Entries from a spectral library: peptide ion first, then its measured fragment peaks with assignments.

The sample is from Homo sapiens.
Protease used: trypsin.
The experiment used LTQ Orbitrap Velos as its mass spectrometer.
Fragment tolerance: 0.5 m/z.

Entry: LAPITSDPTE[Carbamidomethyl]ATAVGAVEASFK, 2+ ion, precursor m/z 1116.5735
496.45:4% b5,
514.37:15%,
547.55:3%,
581.38:8% y5,
680.61:5%,
698.52:4% b7,
808.61:33% y8,
809.63:9% y8 isotope,
907.71:14% y9,
908.69:4% y9 isotope,
978.69:9% y10,
1007.14:5%,
1015.90:10% y20-H2O++,
1024.93:100% y20++,
1025.69:4%,
1060.46:6% y21++,
1079.77:14% y11,
1080.89:8% y11 isotope,
1082.65:4% b10,
1086.17:3%,
1150.81:16% y12,
1151.92:8% y12 isotope,
1153.94:4% b11,
1254.91:4% b12,
1325.91:4% b13,
1336.89:4% y13,
1424.93:14% b14,
1425.99:8% b14 isotope,
1535.00:55% y15,
1536.03:31% y15 isotope,
1553.11:3% b16,
1638.01:4%,
1650.04:14% y16,
1651.11:6% y16 isotope,
1652.10:7% b17,
1737.13:11% y17,
1738.13:8% y17 isotope,
1838.15:8% y18,
1839.23:8% y18 isotope,
1852.28:3% b19
Certainty: 0.90